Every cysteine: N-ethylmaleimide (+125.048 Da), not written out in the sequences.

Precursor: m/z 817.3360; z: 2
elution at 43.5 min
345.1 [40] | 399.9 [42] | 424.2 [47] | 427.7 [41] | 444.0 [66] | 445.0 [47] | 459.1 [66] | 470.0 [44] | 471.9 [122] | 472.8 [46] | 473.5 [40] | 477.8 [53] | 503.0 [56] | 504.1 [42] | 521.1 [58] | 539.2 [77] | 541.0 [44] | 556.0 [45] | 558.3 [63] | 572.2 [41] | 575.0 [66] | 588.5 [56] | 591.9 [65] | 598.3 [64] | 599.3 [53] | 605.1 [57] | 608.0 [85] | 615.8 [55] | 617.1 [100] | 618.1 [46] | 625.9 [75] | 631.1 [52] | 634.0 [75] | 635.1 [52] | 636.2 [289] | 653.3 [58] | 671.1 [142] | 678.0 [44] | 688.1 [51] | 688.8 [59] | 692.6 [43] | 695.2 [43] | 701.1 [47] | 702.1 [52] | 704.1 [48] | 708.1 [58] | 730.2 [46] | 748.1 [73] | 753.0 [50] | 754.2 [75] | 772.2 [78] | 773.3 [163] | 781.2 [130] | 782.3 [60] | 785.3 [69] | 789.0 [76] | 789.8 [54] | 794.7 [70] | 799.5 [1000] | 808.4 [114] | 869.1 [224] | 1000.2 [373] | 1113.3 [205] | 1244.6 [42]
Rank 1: SMGNMLMDQSDNYK
Certainty: 0.99
PTMs: none
Chemical formula: C65H104N18O25S3
Cleavages seen: 5 of 13
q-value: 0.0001
Neutral mass: 1632.657 Da
Fragment ions:
345.1 [40] ? | 399.9 [42] ? | 424.2 [47] ? | 427.7 [41] ? | 444.0 [66] ? | 445.0 [47] ? | 459.1 [66] ? | 470.0 [44] ? | 471.9 [122] ? | 472.8 [46] ? | 473.5 [40] ? | 477.8 [53] ? | 503.0 [56] b_5-H2O | 504.1 [42] ? | 521.1 [58] ? | 539.2 [77] ? | 541.0 [44] ? | 556.0 [45] ? | 558.3 [63] ? | 572.2 [41] ? | 575.0 [66] ? | 588.5 [56] ? | 591.9 [65] ? | 598.3 [64] ? | 599.3 [53] ? | 605.1 [57] ? | 608.0 [85] y_5-H2O | 615.8 [55] ? | 617.1 [100] b_6-NH3 | 618.1 [46] b_6-NH3 isotope | 625.9 [75] ? | 631.1 [52] ? | 634.0 [75] b_6 | 635.1 [52] ? | 636.2 [289] ? | 653.3 [58] ? | 671.1 [142] y_11-H2O^2 or y_11-NH3^2 | 678.0 [44] ? | 688.1 [51] ? | 688.8 [59] ? | 692.6 [43] ? | 695.2 [43] ? | 701.1 [47] ? | 702.1 [52] ? | 704.1 [48] ? | 708.1 [58] y_12^2 | 730.2 [46] ? | 748.1 [73] b_7-NH3 | 753.0 [50] ? | 754.2 [75] y_6 | 772.2 [78] ? | 773.3 [163] ? | 781.2 [130] ? | 782.3 [60] ? | 785.3 [69] ? | 789.0 [76] ? | 789.8 [54] ? | 794.7 [70] ? | 799.5 [1000] ? | 808.4 [114] precursor-H2O^2 | 869.1 [224] y_7 | 1000.2 [373] y_8 | 1113.3 [205] y_9 | 1244.6 [42] ?

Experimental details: The proteins underwent trypsin digestion. Which instrument and fragmentation? Orbitrap Fusion Lumos and CID. Fragment m/z values are accurate only to about 0.5.